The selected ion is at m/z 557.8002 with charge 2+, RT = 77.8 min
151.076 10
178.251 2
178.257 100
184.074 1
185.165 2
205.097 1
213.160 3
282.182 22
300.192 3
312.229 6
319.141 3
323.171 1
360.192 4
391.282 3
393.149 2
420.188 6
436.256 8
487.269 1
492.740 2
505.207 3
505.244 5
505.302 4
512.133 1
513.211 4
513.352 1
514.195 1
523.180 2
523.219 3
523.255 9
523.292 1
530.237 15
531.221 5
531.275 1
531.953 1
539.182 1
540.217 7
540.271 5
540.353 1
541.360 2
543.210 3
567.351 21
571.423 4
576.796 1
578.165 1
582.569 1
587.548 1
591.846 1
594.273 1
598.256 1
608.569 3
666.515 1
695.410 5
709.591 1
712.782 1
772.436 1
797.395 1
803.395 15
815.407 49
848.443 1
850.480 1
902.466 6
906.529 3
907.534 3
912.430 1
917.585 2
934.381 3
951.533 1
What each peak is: 205.097 (y1); 282.182 (b3-H2O); 300.192 (b3); 319.141 (y2); 420.188 (y3); 436.256 (b5-H2O); 530.237 (y4-H2O); 531.221 (y4-NH3); 567.351 (b6); 695.410 (b7); 797.395 (y7-H2O); 815.407 (y7)
ID: ISVPGLQTNW (99%)
PTMs: none; Chemical formula: C51H79N13O15; Mass error: +3.6 ppm; Precursor neutral mass: 1113.586 Da; Order not shown by the fragments: I1-V3, P4-L6

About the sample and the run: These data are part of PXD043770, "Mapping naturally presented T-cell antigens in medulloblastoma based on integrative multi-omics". Origin (species): Homo sapiens. Sample conditions: material: brain tumor tissue; clinical group: medulloblastoma; extract: HLA class I immunoprecipitation (W6/32). Enzyme: none (no digestion step). Note that the data were acquired on Orbitrap Fusion Lumos with CID fragmentation.